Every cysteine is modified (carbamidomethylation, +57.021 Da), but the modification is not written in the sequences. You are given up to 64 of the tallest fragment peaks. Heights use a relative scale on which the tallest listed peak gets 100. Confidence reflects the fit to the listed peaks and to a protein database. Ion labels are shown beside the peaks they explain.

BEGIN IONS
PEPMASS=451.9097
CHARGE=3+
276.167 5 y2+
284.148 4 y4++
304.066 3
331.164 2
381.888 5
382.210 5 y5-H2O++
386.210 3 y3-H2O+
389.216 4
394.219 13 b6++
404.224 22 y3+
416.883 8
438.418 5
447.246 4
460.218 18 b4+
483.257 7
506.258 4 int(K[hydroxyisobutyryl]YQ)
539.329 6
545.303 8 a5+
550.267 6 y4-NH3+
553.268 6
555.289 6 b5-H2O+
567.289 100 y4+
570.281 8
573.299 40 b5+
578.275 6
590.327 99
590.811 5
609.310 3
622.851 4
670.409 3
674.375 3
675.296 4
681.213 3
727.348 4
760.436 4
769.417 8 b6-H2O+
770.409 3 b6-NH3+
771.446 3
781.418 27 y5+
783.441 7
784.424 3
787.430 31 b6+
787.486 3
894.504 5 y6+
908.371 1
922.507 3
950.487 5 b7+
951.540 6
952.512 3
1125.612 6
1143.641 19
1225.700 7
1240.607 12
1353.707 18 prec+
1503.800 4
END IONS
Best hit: RESSLK[hydroxyisobutyryl]YQTR
How sure: very likely, 90%
Mods: hydroxyisobutyrylation on K6
Monoisotopic mass: 1352.7048 Da
Precursor mass error: +1.8 ppm
Intensity explained: 55%
Bonds covered: 5 of 9
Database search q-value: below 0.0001
Protein: Mitotic checkpoint protein BUB3 (Bub3, Q9WVA3)
Organism: Mus musculus
Observed mass: 1352.707 Da
Order taken from the database: R1-S4, T9-R10

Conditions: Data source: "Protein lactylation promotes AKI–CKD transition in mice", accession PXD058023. Biological source: Mus musculus. Sample details: material: kidney. Protease for the digest: trypsin. Instrument used: timsTOF Pro. Charge deconvolution was applied to those fragments whose charge was readable.